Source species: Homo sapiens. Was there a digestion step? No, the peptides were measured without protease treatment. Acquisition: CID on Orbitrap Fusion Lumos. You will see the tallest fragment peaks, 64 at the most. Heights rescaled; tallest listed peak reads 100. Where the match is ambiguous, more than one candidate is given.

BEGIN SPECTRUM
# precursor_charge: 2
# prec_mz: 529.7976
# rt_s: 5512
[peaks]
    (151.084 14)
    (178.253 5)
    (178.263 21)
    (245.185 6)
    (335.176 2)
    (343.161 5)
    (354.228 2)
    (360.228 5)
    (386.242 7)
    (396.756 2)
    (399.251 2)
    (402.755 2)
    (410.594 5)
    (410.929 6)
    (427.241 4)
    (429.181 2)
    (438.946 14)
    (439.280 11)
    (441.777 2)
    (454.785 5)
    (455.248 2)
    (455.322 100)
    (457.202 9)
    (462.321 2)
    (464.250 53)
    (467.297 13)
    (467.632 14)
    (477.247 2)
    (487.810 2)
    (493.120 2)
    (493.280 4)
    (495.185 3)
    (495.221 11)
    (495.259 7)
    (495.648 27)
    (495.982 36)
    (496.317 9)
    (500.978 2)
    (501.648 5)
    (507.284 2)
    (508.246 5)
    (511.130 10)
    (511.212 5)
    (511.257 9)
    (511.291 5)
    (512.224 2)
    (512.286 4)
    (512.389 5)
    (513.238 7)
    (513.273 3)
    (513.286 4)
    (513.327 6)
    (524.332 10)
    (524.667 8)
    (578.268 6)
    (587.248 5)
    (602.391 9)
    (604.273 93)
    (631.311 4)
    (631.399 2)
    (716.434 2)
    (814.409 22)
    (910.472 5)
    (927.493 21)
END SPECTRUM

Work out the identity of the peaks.
455.322 -> y4, 604.273 -> b5, 814.409 -> b7, 927.493 -> b8, 602.391 -> y5, 457.202 -> b4, 245.185 -> y2, 587.248 -> b5-NH3, 910.472 -> b8-NH3, 343.161 -> b3, 716.434 -> y6

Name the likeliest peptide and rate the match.
NEVNFPLLL - 0.99

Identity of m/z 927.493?
That's b8 at m/z 927.493, in other words the first 8 residues (NEVNFPLL), charge 1+.

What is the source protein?
Alpha-N-acetylgalactosaminide alpha-2,6-sialyltransferase 3 (ST6GALNAC3, Q8NDV1), residues 29 to 37.

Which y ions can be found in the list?
y2, y4, y5 and y6.

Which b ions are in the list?
b3, b4, b5, b7 and b8.